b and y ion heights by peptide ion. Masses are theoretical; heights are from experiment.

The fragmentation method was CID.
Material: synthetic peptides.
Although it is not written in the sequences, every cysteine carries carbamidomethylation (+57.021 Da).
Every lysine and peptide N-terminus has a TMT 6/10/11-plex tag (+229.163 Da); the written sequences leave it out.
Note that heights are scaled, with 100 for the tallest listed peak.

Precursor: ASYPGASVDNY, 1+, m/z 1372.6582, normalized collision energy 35
• 388.239|2 b2
• 551.303|25 b3
• 648.355|2 b4
• 705.377|8 b5
• 776.414|17 b6
• 822.363|48 y8
• 863.446|17 b7
• 962.514|14 b8
• 985.426|9 y9
• 1072.458|2 y10
• 1077.541|100 b9
• 1191.584|27 b10

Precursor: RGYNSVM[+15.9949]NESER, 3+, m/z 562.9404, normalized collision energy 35
• 175.119|20 y1
• 360.703|10 b4++
• 391.194|50 y3
• 404.219|40 b5++
• 440.695|100 y7++
• 453.753|50 b6++
• 527.271|30 b7++
• 541.233|20 y9++
• 584.293|10 b8++
• 634.279|30 y5
• 648.814|40 b9++
• 756.851|50 b11++
• 781.315|30 y6

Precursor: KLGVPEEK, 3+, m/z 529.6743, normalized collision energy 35
• 188.642|1 y1++
• 294.218|8 b1++
• 350.760|8 b2++
• 366.210|33 y4++
• 376.276|16 y1
• 379.270|89 b3++
• 415.745|34 y5++
• 428.805|80 b4++
• 444.255|6 y6++
• 477.331|4 b5++
• 500.797|16 y7++
• 505.318|26 y2
• 541.852|7 b6++
• 587.428|3 b1
• 606.374|11 b7++
• 634.361|12 y3
• 700.512|4 b2
• 731.414|100 y4
• 757.534|8 b3
• 830.482|4 y5
• 856.602|22 b4
• 887.504|4 y6
• 1000.588|3 y7

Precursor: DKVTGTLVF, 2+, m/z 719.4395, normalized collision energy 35
• 345.197|4 b1
• 451.789|3 b4++
• 480.300|3 b5++
• 530.824|33 b6++
• 587.366|88 b7++
• 637.356|100 y6
• 702.455|1 b2
• 801.523|2 b3
• 902.571|1 b4
• 1060.640|2 b6
• 1093.682|4 y8
• 1173.724|3 b7

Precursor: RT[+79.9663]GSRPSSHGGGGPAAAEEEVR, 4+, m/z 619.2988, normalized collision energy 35
• 175.119|1 y1
• 274.187|8 y2
• 331.161|1 y5++
• 366.680|2 y6++
• 402.198|2 y7++
• 403.230|5 y3
• 425.877|4 b9+++
• 434.224|2 b5++
• 444.884|5 b10+++
• 446.213|2 y14+++
• 463.891|6 b11+++
• 475.224|2 y15+++
• 482.750|13 b6++
• 486.243|20 y9++
• 501.905|42 b13+++
• 504.234|5 y16+++
• 514.754|3 y10++
• 526.266|4 b7++
• 532.273|18 y4
• 534.256|21 b14+++
• 536.585|3 y17+++
• 543.265|5 y11++
• 557.935|100 b15+++
• 567.285|8 b2
• 569.782|11 b8++
• 581.614|84 b16+++
• 588.619|24 y18+++
• 600.286|22 y13++
• 605.293|26 b17+++
• 624.307|1 b3
• 636.637|4 y20+++
• 638.311|16 b9++
• 648.308|18 b18+++
• 661.315|27 y5
• 666.822|3 b10++
• 668.816|2 y14++
• 691.322|11 b19+++
• 695.333|5 b11++
• 696.975|2 y21+++
• 711.339|4 b4
• 712.332|2 y15++
• 723.844|7 b12++
• 732.352|39 y6
• 734.336|24 b20+++
• 752.354|45 b13++
• 755.848|2 y16++
• 767.359|5 b21+++
• 800.881|1 b14++
• 803.389|25 y7
• 804.374|13 y17++
• 836.399|9 b15++
• 871.918|10 b16++
• 874.427|7 y8
• 907.436|6 b17++
• 971.479|8 y9
• 1028.501|2 y10
• 1085.522|3 y11
• 1142.544|1 y12

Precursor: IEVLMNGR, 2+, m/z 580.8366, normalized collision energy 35
• 175.119|6 y1
• 232.140|4 y2
• 295.658|2 y5++
• 343.254|37 b1
• 346.183|6 y3
• 472.297|84 b2
• 477.224|17 y4
• 571.365|41 b3
• 590.308|25 y5
• 684.449|100 b4
• 689.376|65 y6
• 815.490|47 b5
• 818.419|93 y7
• 929.533|23 b6
• 986.554|27 b7

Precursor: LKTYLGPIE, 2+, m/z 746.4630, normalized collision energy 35
• 261.145|1 y2
• 343.254|4 b1
• 358.197|5 y3
• 415.219|4 y4
• 482.815|19 b4++
• 528.303|2 y5
• 539.357|24 b5++
• 567.868|31 b6++
• 616.394|16 b7++
• 672.936|100 b8++
• 691.366|4 y6
• 700.512|6 b2
• 792.414|1 y7
• 801.560|4 b3
• 964.623|12 b4
• 1077.707|20 b5
• 1134.729|16 b6
• 1149.672|4 y8

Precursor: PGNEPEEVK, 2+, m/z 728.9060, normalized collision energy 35
• 376.276|34 y1
• 384.244|5 b2
• 475.344|38 y2
• 480.266|2 y6++
• 498.287|24 b3
• 537.287|2 y7++
• 604.387|24 y3
• 627.330|74 b4
• 733.429|3 y4
• 830.482|100 y5
• 853.425|17 b6
• 959.525|9 y6
• 982.468|36 b7
• 1073.568|7 y7
• 1081.536|21 b8
• 1130.589|5 y8

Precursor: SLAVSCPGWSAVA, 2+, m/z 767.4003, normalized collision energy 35
• 347.193|4 y4
• 430.286|4 b2
• 501.323|14 b3
• 600.392|43 b4
• 687.424|71 b5
• 847.377|100 y8
• 934.409|18 y9
• 1001.529|7 b8
• 1033.477|4 y10
• 1104.514|7 y11
• 1187.608|29 b9
• 1345.677|7 b11

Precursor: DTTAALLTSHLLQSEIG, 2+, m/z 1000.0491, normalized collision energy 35
• 345.197|3 b1
• 446.245|1 b2
• 542.785|2 y10++
• 547.292|2 b3
• 618.330|5 b4
• 620.840|10 b10++
• 646.341|2 y6
• 677.382|37 b11++
• 689.367|10 b5
• 733.924|37 b12++
• 797.954|69 b13++
• 802.451|16 b6
• 827.954|2 y16++
• 841.470|15 b14++
• 896.484|44 y8
• 905.991|100 b15++
• 915.535|18 b7
• 962.533|96 b16++
• 983.516|5 y9
• 1016.583|8 b8
• 1084.563|6 y10
• 1103.615|5 b9
• 1197.647|4 y11
• 1240.673|6 b10
• 1310.731|2 y12
• 1353.758|9 b11
• 1381.769|2 y13
• 1466.842|8 b12
• 1654.901|2 y16

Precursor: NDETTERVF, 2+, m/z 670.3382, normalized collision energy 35
• 265.155|2 y2
• 344.213|8 b1
• 421.256|20 y3
• 459.240|67 b2
• 498.735|4 y8++
• 538.265|100 b7++
• 550.298|4 y4
• 588.283|56 b3
• 651.346|3 y5
• 689.330|12 b4
• 752.394|19 y6
• 790.378|12 b5
• 881.436|50 y7
• 919.421|28 b6
• 996.463|7 y8

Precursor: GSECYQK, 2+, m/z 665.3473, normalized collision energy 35
• 287.192|10 b1
• 374.224|17 b2
• 376.276|100 y1
• 478.739|2 y5++
• 503.266|71 b3
• 504.334|66 y2
• 826.360|42 b5
• 827.428|75 y4
• 954.419|63 b6
• 956.471|32 y5
• 1043.503|38 y6

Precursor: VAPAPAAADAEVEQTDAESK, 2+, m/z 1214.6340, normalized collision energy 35
• 376.276|5 y1
• 400.276|40 b2
• 463.308|28 y2
• 497.328|7 b3
• 568.366|35 b4
• 592.350|9 y3
• 663.387|83 y4
• 665.418|7 b5
• 736.456|18 b6
• 778.414|16 y5
• 807.493|17 b7
• 846.910|1 y14++
• 878.530|14 b8
• 879.462|24 y6
• 930.955|15 y16++
• 966.473|2 y17++
• 993.557|86 b9
• 1007.521|25 y7
• 1015.000|25 y18++
• 1050.518|40 y19++
• 1064.594|9 b10
• 1136.563|57 y8
• 1193.636|18 b11
• 1235.632|33 y9
• 1292.705|19 b12
• 1364.674|14 y10
• 1421.747|25 b13
• 1435.711|100 y11
• 1549.806|12 b14
• 1550.738|33 y12
• 1621.775|24 y13
• 1650.854|8 b15
• 1692.812|24 y14
• 1763.850|4 y15
• 1765.881|61 b16
• 1836.918|5 b17
• 1860.902|61 y16
• 1931.940|9 y17
• 1965.960|21 b18